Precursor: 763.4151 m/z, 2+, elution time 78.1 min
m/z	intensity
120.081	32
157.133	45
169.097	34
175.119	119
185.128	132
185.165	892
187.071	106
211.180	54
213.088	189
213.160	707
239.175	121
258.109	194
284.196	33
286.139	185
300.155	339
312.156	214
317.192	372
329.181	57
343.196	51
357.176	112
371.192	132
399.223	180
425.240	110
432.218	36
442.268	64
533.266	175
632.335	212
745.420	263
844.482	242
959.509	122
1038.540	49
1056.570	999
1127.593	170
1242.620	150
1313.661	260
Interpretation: VLADAPDVIVTDAAR
Conf.: very high
Mods: none; Formula: C66H112N18O23; Calculated mass: 1524.8148 Da; Matched intensity: 91%; Bonds covered: 12 of 14; Order not fixed by the main ion series: V1-L2
Interpreted peaks: 175.12 y1; 317.19 y3; 432.22 y4; 533.27 y5; 632.34 y6; 745.42 y7; 844.48 y8; 959.51 y9; 1056.57 y10; 1127.59 y11; 1242.62 y12; 1313.66 y13; 213.16 b2; 284.20 b3; 399.22 b4; 1038.54 y10-H2O; 185.17 a2; 157.13 LA-CO internal; 169.10 AP internal; 185.13 LA internal; 187.07 AD internal; 213.09 PD internal; 258.11 ADA internal; 300.16 LAD internal; 312.16 PDV internal; 371.19 LADA internal; 425.24 PDVI internal

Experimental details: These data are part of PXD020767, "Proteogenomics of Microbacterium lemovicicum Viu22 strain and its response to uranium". Species: Microbacterium sp. LEw-1055. Protein digestion was performed with trypsin. The data come from Q Exactive HF.